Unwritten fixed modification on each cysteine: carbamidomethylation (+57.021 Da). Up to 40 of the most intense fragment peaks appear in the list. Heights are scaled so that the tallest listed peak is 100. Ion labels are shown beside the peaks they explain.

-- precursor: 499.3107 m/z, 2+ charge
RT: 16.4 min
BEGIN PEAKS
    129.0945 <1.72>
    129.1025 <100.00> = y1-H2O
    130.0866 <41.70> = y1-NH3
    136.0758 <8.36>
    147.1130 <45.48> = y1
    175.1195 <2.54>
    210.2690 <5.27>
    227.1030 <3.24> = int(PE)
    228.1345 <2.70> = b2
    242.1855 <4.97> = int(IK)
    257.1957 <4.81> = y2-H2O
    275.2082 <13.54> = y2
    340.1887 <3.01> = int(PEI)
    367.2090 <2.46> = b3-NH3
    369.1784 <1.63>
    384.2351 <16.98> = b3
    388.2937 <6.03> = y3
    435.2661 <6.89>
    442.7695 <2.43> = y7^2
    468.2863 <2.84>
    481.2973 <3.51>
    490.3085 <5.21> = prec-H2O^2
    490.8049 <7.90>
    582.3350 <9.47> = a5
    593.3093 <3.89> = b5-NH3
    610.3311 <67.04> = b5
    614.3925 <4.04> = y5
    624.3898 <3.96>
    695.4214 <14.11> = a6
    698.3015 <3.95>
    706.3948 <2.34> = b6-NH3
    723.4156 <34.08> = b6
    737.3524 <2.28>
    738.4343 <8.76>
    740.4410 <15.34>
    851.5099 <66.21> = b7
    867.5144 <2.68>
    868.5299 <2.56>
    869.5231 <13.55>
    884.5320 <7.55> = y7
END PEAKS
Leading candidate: INRPEIKK (99%)
Modified residues: none | Formula: C44H80N14O12 | Calculated monoisotopic mass: 996.6080 Da | Error: -1.2 ppm | Bonds covered: 6 of 7 | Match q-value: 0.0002 | Protein match: Probable nitronate monooxygenase (CD630_21200, Q185Q7) | Protein positions: 285-292 | Taxon: Clostridioides difficile | Order taken from the database: P4-E5

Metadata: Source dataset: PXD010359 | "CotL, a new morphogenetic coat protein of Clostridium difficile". The sample was taken from Clostridioides difficile 630. Experimental condition: strain: 630; material: spores; extract: total spore proteins, urea 8 M. Enzymatic digestion was performed using trypsin. The peptide ions were fragmented by HCD; the mass spectrometer was Q Exactive HF.